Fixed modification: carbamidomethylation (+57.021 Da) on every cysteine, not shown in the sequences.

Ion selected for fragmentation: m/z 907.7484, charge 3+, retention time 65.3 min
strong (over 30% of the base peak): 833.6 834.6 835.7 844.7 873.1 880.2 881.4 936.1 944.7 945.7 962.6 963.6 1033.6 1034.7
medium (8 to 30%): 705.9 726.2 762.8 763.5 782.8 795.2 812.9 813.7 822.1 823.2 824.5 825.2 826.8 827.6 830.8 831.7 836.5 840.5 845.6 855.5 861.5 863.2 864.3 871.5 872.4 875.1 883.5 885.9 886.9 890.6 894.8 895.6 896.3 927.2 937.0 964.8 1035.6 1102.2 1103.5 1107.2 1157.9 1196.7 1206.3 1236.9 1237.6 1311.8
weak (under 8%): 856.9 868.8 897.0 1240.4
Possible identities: {"VPLAHPEDM[+15.9949]DSSDN[+0.9840]YAEPLDTIFK": "65%", "VPLAHPEDM[+15.9949]DSSDNYAEPLDTIFK at M+1": "10%", "something else": "25%"}
The extra dalton could be deamidation or an isotope peak.
Observed mass: 2720.223 Da
Peak assignments (top candidate):
833.6 y7
962.6 y8
1033.6 y9
1196.7 y10
705.9 b13++
763.5 b14++
844.7 b15++
880.2 b16++
868.8 y23-H2O+++
936.1 b17-H2O++
1311.8 y11 or y23++
834.6 y7 isotope
963.6 y8 isotope
1034.7 y9 isotope

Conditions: Derived from Mus musculus. Sample details: run type: fraction series; material: brain; extract: whole proteome, in-gel tryptic digest; fraction: 3. Proteins were digested with trypsin. Measured on LTQ Orbitrap (CID). Fragments were measured at unit resolution, so match them within 0.5 m/z.